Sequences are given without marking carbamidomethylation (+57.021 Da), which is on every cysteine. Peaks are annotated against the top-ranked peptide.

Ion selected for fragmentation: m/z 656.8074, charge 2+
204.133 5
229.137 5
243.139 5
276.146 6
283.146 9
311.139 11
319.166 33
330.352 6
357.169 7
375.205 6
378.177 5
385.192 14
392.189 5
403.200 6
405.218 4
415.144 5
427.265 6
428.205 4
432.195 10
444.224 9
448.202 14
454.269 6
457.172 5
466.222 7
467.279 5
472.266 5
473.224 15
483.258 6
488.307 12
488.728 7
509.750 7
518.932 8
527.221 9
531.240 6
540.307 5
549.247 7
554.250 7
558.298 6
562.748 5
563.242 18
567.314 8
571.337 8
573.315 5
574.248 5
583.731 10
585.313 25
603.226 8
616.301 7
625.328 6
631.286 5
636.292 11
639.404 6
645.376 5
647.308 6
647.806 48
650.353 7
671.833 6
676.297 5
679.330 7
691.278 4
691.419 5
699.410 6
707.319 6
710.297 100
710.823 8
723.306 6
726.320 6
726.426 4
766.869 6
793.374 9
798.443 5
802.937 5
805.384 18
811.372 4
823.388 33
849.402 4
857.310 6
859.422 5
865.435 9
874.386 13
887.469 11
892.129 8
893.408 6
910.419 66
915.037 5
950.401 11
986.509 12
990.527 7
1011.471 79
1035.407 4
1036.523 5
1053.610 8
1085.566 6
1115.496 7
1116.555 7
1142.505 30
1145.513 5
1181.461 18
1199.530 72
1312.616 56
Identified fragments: 204.133 y(2), 319.166 y(3), 448.202 y(4), 563.242 y(5), 710.297 y(6), 823.388 y(7), 910.419 y(8), 1011.471 y(9), 1142.505 y(10), 1199.530 y(11), 403.200 b(4), 805.384 y(7)-H2O, 562.748 y(10)-H2O(2+), 385.192 b(4)-H2O, 585.313 b(6)-H2O, 375.205 a(4), 647.806 p-H2O(2+), 1312.616 p
Possible peptides:
* IGMTSIFDEN(+0.98)GK	98%
Elemental formula: C56H89N13O21S
Theoretical neutral mass: 1311.6017 Da
Mass error: -1.1 ppm
Share of listed intensity explained: 53%
Protein match: Large ribosomal subunit protein uL3 (rplC, A5FMY1)
Order taken from the database: G11-K12

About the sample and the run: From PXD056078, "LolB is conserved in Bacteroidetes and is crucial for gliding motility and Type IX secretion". Species of origin: Flavobacterium johnsoniae. Protease used: trypsin. Data acquired on timsTOF Pro.